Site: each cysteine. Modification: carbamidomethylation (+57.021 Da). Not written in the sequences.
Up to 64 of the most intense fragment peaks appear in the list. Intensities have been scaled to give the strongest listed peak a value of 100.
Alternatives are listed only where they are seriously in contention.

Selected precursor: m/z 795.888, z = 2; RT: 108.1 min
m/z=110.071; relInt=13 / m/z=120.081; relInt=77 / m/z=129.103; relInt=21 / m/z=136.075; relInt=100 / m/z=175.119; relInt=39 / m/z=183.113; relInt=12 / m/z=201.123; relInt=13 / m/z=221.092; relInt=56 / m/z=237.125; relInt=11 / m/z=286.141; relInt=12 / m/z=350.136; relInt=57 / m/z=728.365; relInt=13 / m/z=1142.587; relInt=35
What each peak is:
136.075 → immonium Y
120.081 → immonium F
350.136 → b3
221.092 → b2
1142.587 → y10
129.103 → y1-18
201.123 → int LS
728.365 → y6
286.141 → int GEV
183.113 → int LS-18
Top hit: YGEVDLSVFDAFTK, 0.90
Matched intensity: 86%; Cleavages seen: 4 of 13; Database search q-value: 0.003

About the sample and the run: The sample under study is from Microbacterium sp. Experimental condition: strain: HG3. Proteolytic enzyme: trypsin. Instrument for these spectra: Q Exactive HF.